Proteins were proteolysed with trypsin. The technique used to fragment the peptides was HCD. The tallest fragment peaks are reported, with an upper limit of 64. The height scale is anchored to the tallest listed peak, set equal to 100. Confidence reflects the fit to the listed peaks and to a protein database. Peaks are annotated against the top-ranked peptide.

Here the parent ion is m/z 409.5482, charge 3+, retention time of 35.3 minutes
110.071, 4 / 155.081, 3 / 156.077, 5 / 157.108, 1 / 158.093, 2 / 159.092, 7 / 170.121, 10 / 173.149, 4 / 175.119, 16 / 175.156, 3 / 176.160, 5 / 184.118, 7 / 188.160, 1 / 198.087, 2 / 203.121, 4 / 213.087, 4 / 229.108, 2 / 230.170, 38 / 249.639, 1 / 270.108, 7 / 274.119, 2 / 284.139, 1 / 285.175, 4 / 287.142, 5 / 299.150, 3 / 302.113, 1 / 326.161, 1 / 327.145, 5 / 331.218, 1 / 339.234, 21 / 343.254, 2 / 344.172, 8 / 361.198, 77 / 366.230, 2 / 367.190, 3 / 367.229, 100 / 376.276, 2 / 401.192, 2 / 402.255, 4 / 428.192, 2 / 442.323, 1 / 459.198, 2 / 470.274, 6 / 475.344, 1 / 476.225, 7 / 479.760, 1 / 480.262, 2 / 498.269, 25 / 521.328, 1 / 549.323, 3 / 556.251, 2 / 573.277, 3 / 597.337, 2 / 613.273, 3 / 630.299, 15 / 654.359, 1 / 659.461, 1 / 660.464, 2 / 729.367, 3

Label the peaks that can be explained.
110.071 immonium H, 155.081 int. GP, 157.108 y(1)-H2O, 158.093 y(1)-NH3, 159.092 immonium W, 175.119 y(1), 184.118 b(1)(2+), 213.087 int. PD, 230.170 whole tag, 249.639 b(2)(2+), 270.108 int. GPD, 274.119 int. DW-CO, 287.142 y(4)(2+), 302.113 int. DW, 339.234 a(1), 344.172 y(2)-NH3, 361.198 y(2), 367.229 b(1), 459.198 y(3)-NH3, 470.274 a(2), 476.225 y(3), 480.262 b(2)-H2O, 498.269 b(2), 556.251 y(4)-NH3, 573.277 y(4), 597.337 b(3), 613.273 y(5)-NH3, 630.299 y(5), 654.359 b(4), 729.367 y(6)

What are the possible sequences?
1. (+229.16)-HMVGPDWR: 0.99